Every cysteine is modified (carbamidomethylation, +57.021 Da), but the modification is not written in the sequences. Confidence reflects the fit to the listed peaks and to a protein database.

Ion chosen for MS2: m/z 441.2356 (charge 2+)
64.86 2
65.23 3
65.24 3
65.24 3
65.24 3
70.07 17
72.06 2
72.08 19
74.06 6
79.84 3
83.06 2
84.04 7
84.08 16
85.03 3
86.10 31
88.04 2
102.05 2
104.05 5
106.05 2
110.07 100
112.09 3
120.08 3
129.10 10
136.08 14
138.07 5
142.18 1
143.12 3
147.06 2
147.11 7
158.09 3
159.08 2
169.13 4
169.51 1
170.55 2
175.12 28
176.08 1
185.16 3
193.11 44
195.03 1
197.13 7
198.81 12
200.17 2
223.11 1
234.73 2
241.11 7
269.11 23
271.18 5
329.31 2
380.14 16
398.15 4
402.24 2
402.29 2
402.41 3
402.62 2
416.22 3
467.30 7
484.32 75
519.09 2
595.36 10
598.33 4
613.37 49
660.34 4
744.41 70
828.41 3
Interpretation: HMEPVLR
Probability correct: 98%
Mods: none | Elemental formula: C38H64N12O10S | Theoretical neutral mass: 880.4589 Da | Error: -2.6 ppm | Cleavages seen: 4 of 6 | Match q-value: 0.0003 | Protein match: Eukaryotic translation initiation factor 2 subunit 2 (C4QPK4) | Position in protein: 214-220 | Species: Schistosoma mansoni | Measured neutral mass: 880.457 Da | Residues whose order the peaks leave open: P4-L6
Annotation: y1 (175.12), y4 (484.32), y5 (613.37), y6 (744.41), b2 (269.11), b3 (398.15), y1-NH3 (158.09), y2-NH3 (271.18), y4-NH3 (467.30), y5-H2O (595.36), b3-H2O (380.14), a2 (241.11), internal PV-CO (169.13), internal PV (197.13), P immonium (70.07), V immonium (72.08), E-H2O immonium (84.04), L/I immonium (86.10), E immonium (102.05), M immonium (104.05), H immonium (110.07), R-NH3 immonium (112.09)

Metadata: The sample material stems from Schistosoma mansoni. Dissected worm fragments were sonicated, denatured with RapiGest, reduced, alkylated and trypsin-digested; 700 ng of peptides per run were separated over a 90 min gradient on a Q Exactive HF in positive mode with Top16 DDA. Protease: trypsin. What were the spectra measured on? Q Exactive HF.